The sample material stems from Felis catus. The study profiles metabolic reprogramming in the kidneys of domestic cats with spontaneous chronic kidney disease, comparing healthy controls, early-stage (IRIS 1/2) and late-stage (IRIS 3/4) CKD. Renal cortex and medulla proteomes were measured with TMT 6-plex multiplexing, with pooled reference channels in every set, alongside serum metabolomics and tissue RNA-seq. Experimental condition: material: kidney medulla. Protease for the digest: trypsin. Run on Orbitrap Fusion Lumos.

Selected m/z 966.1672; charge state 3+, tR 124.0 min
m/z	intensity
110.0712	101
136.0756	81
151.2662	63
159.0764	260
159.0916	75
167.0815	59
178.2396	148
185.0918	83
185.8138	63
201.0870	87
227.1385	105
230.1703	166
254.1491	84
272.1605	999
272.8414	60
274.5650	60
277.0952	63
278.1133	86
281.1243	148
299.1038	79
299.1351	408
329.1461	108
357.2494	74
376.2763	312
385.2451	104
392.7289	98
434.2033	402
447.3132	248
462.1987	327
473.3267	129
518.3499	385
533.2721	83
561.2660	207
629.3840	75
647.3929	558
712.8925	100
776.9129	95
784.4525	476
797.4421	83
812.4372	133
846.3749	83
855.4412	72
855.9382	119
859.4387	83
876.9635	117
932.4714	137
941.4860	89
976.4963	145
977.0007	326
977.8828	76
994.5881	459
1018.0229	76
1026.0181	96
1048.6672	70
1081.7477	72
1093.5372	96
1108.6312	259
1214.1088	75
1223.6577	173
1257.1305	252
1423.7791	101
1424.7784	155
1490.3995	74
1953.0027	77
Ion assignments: y1+ +K(tmt) 376.2763; y2+ +A 447.3132; y3+ +A 518.3499; y4+ +E 647.3929; y5+ +H 784.4525; y5++ 392.7289; y7+ +PL 994.5881; y8+ +N 1108.6312; y9+ +D 1223.6577; y11+ +SI 1423.7791; y12++ +E 776.9129; y13++ +A 812.4372; y16++ +AEQ 976.4963; b2+ +TG 159.0764; b3+ +L 272.1605; b4+ +I 385.2451; y4-H2O+ 629.3840; y15-NH3++ 932.4714; b3-H2O+ 254.1491; a4+ 357.2494; int. PS-H2O 167.0815; int. PS 185.0918; int. AE 201.0870; int. NY 278.1133; int. PSN-H2O 281.1243; int. PSN 299.1351; int. AEQ 329.1461; int. PSNY 462.1987; int. PSNYV 561.2660; imm. H 110.0712; imm. Y 136.0756; intact tag 230.1703; y16++ isotope 977.0007; y11+ isotope 1424.7784
Candidate sequences:
1) TGLIPSNYVAEQAESIDNPLHEAAK(tmt) | 99%
Mass error: -0.7 ppm | Intensity explained: 71% | Protein: Osteoclast-stimulating factor 1 (OSTF1, A0ABI7YQL7) | Precursor neutral mass: 2895.480 Da